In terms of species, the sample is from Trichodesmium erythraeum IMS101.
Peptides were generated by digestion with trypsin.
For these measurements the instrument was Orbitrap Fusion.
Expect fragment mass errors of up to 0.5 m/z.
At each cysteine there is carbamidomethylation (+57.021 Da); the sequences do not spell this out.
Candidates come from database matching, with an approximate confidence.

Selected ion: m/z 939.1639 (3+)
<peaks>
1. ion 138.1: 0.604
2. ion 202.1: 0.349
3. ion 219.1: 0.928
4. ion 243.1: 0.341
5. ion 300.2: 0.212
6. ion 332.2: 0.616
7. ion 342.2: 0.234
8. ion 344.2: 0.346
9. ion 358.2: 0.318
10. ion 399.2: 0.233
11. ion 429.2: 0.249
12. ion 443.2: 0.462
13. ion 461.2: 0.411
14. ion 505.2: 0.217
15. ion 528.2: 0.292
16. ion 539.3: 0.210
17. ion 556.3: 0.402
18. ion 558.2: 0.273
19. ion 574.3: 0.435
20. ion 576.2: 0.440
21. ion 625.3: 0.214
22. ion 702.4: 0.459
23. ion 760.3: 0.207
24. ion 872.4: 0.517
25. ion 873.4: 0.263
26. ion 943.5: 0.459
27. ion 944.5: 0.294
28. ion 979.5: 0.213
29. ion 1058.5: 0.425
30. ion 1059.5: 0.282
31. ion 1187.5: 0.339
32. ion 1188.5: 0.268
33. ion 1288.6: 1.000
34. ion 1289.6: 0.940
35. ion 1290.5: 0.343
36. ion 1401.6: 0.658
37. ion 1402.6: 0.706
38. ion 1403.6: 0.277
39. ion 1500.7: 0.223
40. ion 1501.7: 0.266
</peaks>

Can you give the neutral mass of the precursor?
The expression (m/z − 1.00728) × 3 evaluates to 2814.470 Da.

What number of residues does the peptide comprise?
It has 27 residues.

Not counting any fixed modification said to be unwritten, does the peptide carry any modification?
Yes, this peptide has oxidation on M2.

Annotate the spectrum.
574.3: y(5)+, 702.4: y(6)+, 872.4: y(8)+, 943.5: y(9)+, 1058.5: y(10)+, 1288.6: y(12)+, 1401.6: y(13)+, 1500.7: y(14)+, 979.5: y(19)++, 219.1: b(2)+, 576.2: b(5)+, 760.3: b(7)+, 556.3: y(5)-H2O+, 558.2: b(5)-H2O+, 332.2: y(3)+ or b(3)+, 443.2: y(4)-H2O+ or b(4)-H2O+, 461.2: y(4)+ or b(4)+, 1187.5: y(11)+ or b(12)+, 873.4: y(8)+ 13C, 944.5: y(9)+ 13C, 1059.5: y(10)+ 13C, 1289.6: y(12)+ 13C, 1402.6: y(13)+ 13C

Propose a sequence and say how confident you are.
AM(ox)LEDIAVLTGGQVITEDAGLKLENAK (99%)

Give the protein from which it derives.
Chaperonin GroEL 2 (groEL2, Q10WQ4), residues 286 to 312.

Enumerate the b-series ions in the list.
b2, b5 and b7.

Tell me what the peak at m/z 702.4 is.
mz=702.4; ion=y(6)+; description=the last 6 residues (KLENAK), charge 1+